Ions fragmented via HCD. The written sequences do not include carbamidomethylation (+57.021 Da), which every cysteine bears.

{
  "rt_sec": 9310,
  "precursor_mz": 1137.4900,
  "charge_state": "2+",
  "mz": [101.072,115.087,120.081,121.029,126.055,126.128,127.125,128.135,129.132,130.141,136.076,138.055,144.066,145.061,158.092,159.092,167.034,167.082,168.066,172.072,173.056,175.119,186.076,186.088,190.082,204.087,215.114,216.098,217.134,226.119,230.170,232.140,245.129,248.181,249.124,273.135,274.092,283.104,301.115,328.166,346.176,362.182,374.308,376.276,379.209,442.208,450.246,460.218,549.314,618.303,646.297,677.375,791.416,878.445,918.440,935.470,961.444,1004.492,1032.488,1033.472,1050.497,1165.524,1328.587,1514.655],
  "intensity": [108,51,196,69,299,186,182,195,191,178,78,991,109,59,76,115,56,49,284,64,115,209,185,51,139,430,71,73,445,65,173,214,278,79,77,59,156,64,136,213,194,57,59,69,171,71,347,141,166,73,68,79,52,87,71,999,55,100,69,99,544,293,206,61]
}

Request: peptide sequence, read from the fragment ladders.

Converting the precursor at m/z 1137.4900 (2+) to neutral mass gives 2272.965 Da.

y-ion series, C-terminus onward, starting at 19.018 (water plus a proton):
y1 175.119: +156.101 = R
y2 232.140: +57.021 = G
y3 379.209: +147.069 = F
y4 450.246: +71.037 = A
y5 549.314: +99.068 = V
y6 677.375: +128.061 = Q
y7 791.416: +114.041 = N
y8 878.445: +87.029 = S
y9 935.470: +57.025 = G
y10 1050.497: +115.027 = possibly D
y11 1165.524: +115.027 = D
y12 1328.587: +163.063 = Y
y13 1514.655: +186.068 = W
Difference between MH+ and the last y ion: 759.32 = an open gap

Starting from a proton (1.007), the b series reads from the N-terminus:
b2 173.056: +172.049 = a gap that could be D + G
b3 301.115: +128.059 = Q

Between the cleavages of b 301.115 and y 1514.655, by the precursor mass: 459.21 = an open gap

These singly charged ions give only part of the sequence: <gap 172.049>Q<gap 459.21>WYD<gap 115.027>GSNQVAFGR.

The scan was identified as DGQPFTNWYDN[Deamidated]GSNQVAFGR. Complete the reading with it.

172.049 = DG (calculated 172.048)
459.21 = PFTN (calculated 459.212)
115.027 = N[Deamidated] (calculated 115.027)
Peptide mass: 2272.977 Da (calculated).

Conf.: 99%
Fragment matches: 101.072 -> Imm-Q, 120.081 -> Imm-F, 136.076 -> Imm-Y, 145.061 -> a2, 158.092 -> y1-NH3, 159.092 -> Imm-W, 173.056 -> b2, 175.119 -> y1, 186.088 -> GQ internal, 215.114 -> y2-NH3, 216.098 -> TN internal, 217.134 -> PF-CO internal, 226.119 -> QP internal, 232.140 -> y2, 245.129 -> PF internal, 249.124 -> FT internal, 283.104 -> b3-H2O, 301.115 -> b3, 328.166 -> PFT-H2O internal, 346.176 -> PFT internal, 362.182 -> y3-NH3, 379.209 -> y3, 450.246 -> y4, 460.218 -> PFTN internal, 549.314 -> y5, 646.297 -> PFTNW internal, 677.375 -> y6, 791.416 -> y7, 878.445 -> y8, 918.440 -> y9-NH3, 935.470 -> y9, 1032.488 -> y10-H2O, 1033.472 -> y10-NH3, 1050.497 -> y10, 1165.524 -> y11, 1328.587 -> y12, 1514.655 -> y13